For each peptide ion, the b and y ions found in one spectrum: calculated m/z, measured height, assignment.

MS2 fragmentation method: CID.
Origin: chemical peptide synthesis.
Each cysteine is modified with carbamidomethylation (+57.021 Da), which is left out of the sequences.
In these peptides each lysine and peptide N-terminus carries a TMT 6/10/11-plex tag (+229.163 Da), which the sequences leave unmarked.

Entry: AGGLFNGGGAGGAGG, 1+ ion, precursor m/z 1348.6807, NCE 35
415.250=13 b3
528.334=31 b4
560.242=2 y9
674.285=4 y10
675.403=38 b5
789.446=72 b6
821.354=3 y11
846.467=32 b7
903.489=44 b8
934.438=3 y12
960.510=62 b9
991.459=2 y13
1031.547=83 b10
1048.481=9 y14
1088.569=55 b11
1145.590=74 b12
1216.627=100 b13
1273.649=54 b14

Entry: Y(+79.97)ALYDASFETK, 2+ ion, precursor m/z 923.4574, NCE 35
376.276=13 y1
473.200=16 b1
477.323=23 y2
544.237=15 b2
606.366=12 y3
657.321=24 b3
753.434=15 y4
820.384=22 b4
840.466=23 y5
911.504=48 y6
935.411=100 b5
1006.448=18 b6
1026.531=26 y7
1093.480=2 b7
1189.594=25 y8
1240.549=2 b8
1302.678=12 y9
1369.591=16 b9
1373.715=13 y10
1470.639=2 b10

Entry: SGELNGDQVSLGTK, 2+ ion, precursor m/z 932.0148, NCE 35
317.202=3 b1
374.224=3 b2
376.276=18 y1
477.323=9 y2
503.266=31 b3
534.345=36 y3
616.350=14 b4
647.429=19 y4
730.393=19 b5
734.461=52 y5
787.415=6 b6
833.529=12 y6
902.442=100 b7
961.588=59 y7
1030.500=21 b8
1076.615=4 y8
1129.569=25 b9
1133.636=18 y9
1216.601=12 b10
1247.679=17 y10
1329.685=12 b11
1360.763=14 y11
1386.706=6 b12
1487.754=6 b13
1489.806=7 y12
1546.827=6 y13

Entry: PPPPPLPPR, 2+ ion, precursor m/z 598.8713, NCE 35
175.119=4 y1
272.172=4 y2
290.184=1 y5^2+
327.223=7 b1
338.711=6 y6^2+
369.224=13 y3
387.237=7 y7^2+
424.276=3 b2
435.763=5 y8^2+
482.309=2 y4
521.328=6 b3
579.361=12 y5
618.381=3 b4
676.414=10 y6
715.434=5 b5
773.467=28 y7
828.518=67 b6
870.520=100 y8
925.571=2 b7
1022.624=6 b8

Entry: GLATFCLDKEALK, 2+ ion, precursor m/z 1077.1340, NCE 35
376.276=13 y1
400.276=25 b2
471.313=11 b3
489.360=6 y2
560.397=17 y3
572.361=15 b4
581.366=1 y6^2+
637.908=1 y7^2+
689.440=28 y4
717.923=58 y8^2+
719.429=11 b5
732.918=3 b9^2+
791.457=5 y9^2+
797.439=18 b10^2+
832.958=17 b11^2+
841.981=6 y10^2+
877.500=11 y11^2+
879.460=10 b6
889.500=100 b12^2+
934.042=5 y12^2+
992.544=8 b7
1046.697=90 y5
1107.571=72 b8
1161.724=13 y6
1274.808=10 y7
1434.839=17 y8
1464.828=5 b9
1581.907=8 y9
1593.871=14 b10
1664.908=9 b11
1682.955=9 y10
1753.992=8 y11
1777.992=12 b12
1867.076=2 y12

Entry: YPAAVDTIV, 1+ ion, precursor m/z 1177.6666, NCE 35
393.234=18 b1
490.286=2 b2
561.323=12 b3
632.361=27 b4
731.429=29 b5
785.440=15 y8
846.456=100 b6
947.504=54 b7
1060.588=79 b8

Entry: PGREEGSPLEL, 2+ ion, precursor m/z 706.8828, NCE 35
399.719=6 b5^2+
428.230=1 b6^2+
471.281=6 y4
471.746=7 b7^2+
520.272=7 b8^2+
540.346=2 b3
558.313=2 y5
576.814=29 b9^2+
641.335=100 b10^2+
669.388=4 b4
798.431=7 b5
855.452=3 b6
873.420=1 y8
942.484=12 b7
1152.621=7 b9
1281.664=1 b10

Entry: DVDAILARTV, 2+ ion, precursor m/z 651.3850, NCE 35
219.134=1 y2
345.197=14 b1
375.235=1 y3
444.266=5 b2
446.272=3 y4
542.322=36 b8^2+
559.292=84 b3
592.845=9 b9^2+
630.330=16 b4
672.440=4 y6
743.414=100 b5
856.498=14 b6
858.504=10 y8
927.535=8 b7
957.573=12 y9